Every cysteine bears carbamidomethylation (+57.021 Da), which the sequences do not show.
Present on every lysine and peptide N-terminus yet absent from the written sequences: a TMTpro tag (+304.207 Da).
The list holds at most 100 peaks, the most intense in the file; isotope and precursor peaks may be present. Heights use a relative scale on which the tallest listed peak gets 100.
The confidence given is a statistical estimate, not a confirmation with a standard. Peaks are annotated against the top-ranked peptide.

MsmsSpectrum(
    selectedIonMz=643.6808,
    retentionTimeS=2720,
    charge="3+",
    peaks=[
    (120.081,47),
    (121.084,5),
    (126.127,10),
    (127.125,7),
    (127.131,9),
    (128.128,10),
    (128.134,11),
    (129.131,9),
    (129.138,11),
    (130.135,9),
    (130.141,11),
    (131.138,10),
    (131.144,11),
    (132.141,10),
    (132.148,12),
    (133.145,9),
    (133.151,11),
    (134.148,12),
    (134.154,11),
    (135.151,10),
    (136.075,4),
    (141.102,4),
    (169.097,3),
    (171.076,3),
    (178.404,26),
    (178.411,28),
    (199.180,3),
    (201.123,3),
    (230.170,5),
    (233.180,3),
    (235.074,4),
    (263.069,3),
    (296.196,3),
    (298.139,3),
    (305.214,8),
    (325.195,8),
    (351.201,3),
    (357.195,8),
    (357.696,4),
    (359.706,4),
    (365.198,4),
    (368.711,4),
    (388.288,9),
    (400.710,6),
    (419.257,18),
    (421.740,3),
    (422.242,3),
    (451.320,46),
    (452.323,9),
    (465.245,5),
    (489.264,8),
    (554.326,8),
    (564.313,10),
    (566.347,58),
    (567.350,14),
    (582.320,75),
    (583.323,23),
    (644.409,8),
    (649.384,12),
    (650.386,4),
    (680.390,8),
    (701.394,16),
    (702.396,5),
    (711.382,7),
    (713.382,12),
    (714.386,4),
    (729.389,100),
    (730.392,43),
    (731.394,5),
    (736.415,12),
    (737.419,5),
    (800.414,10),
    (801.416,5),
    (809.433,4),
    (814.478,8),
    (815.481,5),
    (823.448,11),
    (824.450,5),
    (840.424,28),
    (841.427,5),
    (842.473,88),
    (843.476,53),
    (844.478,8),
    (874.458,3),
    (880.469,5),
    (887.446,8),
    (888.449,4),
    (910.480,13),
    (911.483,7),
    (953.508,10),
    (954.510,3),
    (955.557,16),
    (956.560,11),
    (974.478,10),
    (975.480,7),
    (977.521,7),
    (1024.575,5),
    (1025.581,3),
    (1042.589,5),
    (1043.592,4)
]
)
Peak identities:
451.320 y1
566.347 y2
713.382 y3
357.195 y3++
800.414 y4
400.710 y4++
887.446 y5
974.478 y6
419.257 b1
582.320 b2
729.389 b3
842.473 b4
955.557 b5
1042.589 b6
649.384 y3-CH4SO
325.195 y3-CH4SO++
736.415 y4-CH4SO
368.711 y4-CH4SO++
823.448 y5-CH4SO
910.480 y6-CH4SO
564.313 b2-H2O
711.382 b3-H2O
1024.575 b6-H2O
554.326 a2
701.394 a3
814.478 a4
201.123 int(LS)
235.074 int(SM[Oxidation])
263.069 int(M[Oxidation]D)
120.081 imm F
136.075 imm Y
305.214 whole tag
126.127 reporter ion
127.125 reporter ion
127.131 reporter ion
128.128 reporter ion
128.134 reporter ion
129.131 reporter ion
129.138 reporter ion
130.135 reporter ion
130.141 reporter ion
131.138 reporter ion
131.144 reporter ion
132.141 reporter ion
132.148 reporter ion
133.145 reporter ion
133.151 reporter ion
134.148 reporter ion
134.154 reporter ion
135.151 reporter ion
121.084 imm F M+1
357.696 y3++ M+1
452.323 y1 M+1
567.350 y2 M+1
583.323 b2 M+1
650.386 y3-CH4SO M+1
702.396 a3 M+1
714.386 y3 M+1
730.392 b3 M+1
731.394 b3 M+2
737.419 y4-CH4SO M+1
801.416 y4 M+1
815.481 a4 M+1
824.450 y5-CH4SO M+1
843.476 b4 M+1
844.478 b4 M+2
888.449 y5 M+1
911.483 y6-CH4SO M+1
956.560 b5 M+1
975.480 y6 M+1
1025.581 b6-H2O M+1
1043.592 b6 M+1
What it could be:
1) NYFLLSSSM[Oxidation]DK: 0.99
Modified residues: oxidation on M9 | Species: Homo sapiens | Observed mass: 1928.021 Da | Residues the ladder does not order: none

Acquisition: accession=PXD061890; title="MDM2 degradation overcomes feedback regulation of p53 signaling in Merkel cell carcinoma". Organism: Homo sapiens. Peptides were produced with trypsin as the protease. How were the spectra acquired? On Orbitrap Fusion Lumos, using HCD.